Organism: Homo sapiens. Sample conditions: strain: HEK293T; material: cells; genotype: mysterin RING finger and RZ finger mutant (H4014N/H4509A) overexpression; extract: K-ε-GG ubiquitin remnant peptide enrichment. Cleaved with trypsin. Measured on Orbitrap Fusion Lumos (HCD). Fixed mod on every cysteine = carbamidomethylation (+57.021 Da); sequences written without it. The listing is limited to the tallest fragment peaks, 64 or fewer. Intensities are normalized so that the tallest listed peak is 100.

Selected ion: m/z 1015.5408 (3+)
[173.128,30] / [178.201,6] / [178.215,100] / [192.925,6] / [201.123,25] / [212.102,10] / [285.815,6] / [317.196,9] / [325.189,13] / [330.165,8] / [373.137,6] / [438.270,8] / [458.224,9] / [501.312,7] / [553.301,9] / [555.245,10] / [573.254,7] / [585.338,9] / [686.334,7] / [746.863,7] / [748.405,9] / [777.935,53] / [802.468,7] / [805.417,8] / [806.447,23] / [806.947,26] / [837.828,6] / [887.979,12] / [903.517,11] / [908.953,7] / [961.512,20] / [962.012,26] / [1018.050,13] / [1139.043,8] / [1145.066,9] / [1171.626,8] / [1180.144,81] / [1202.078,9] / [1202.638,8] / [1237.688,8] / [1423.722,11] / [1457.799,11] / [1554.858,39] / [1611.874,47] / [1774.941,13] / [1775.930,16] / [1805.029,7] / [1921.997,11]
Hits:
1. SLEGADLPNLLFYGPPGTGK[GG]TSTILAAAR (0.99)
Modified residues: a diglycine remnant of ubiquitin on K20
Calculated monoisotopic mass: 3043.5978 Da
Explained intensity: 73%
Cleavages seen: 15 of 28
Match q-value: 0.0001
Measured neutral mass: 3043.601 Da
Residues the ladder does not order: S1-L2, G4-A5, P8-L10, P16-K20, S22-I24, L25-A26, A27-R29
Fragment matches: a_2 173.128 | b_2 201.123 | int. PN 212.102 | y_3 317.196 | int. LPN 325.189 | b_3 330.165 | int. EGAD 373.137 | int. LPNL 438.270 | b_5 458.224 | y_5 501.312 | b_6-H2O 555.245 | b_6 573.254 | int. PNLLF 585.338 | b_7 686.334 | int. PNLLFY 748.405 | y_15^2 777.935 | y_8 802.468 | y_16^2 806.447 | y_16^2 iso1 806.947 | y_17^2 887.979 | y_9 903.517 | y_18^2 961.512 | y_18^2 iso1 962.012 | y_19^2 1018.050 | y_22-NH3^2 1171.626 | y_22^2 1180.144 | y_14 1457.799 | y_15 1554.858 | y_16 1611.874 | y_17 1774.941 | y_17 iso1 1775.930 | y_18 1921.997